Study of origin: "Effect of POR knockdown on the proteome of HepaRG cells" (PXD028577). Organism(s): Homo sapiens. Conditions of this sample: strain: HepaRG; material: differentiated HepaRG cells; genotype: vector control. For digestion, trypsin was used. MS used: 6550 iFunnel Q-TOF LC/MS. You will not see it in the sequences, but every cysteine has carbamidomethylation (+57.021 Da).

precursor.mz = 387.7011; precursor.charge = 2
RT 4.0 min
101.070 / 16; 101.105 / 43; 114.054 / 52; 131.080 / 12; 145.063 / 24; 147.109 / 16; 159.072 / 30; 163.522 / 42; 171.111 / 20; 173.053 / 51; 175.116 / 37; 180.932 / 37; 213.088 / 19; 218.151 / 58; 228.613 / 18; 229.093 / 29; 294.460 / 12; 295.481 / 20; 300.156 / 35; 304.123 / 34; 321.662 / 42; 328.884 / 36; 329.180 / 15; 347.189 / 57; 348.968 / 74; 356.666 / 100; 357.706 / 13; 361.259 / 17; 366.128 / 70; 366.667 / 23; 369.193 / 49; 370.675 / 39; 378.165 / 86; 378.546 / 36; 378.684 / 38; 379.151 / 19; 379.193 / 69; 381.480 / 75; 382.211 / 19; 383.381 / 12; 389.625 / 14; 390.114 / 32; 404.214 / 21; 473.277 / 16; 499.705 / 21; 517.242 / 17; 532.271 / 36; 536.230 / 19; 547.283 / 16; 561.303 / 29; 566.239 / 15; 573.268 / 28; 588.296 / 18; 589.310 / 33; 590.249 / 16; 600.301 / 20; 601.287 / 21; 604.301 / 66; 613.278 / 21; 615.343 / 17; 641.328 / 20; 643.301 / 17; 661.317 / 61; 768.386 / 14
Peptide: LGEQEAK
Estimated confidence: almost certain
Residues the ladder does not order: A6-K7
Explained peaks:
- immonium Q, 101.07
- b2, 171.11
- y2, 218.15
- b3, 300.16
- y3-H2O, 329.18
- y3, 347.19
- p-NH3++, 379.19
- y5, 604.30
- y6-H2O, 643.30
- y6, 661.32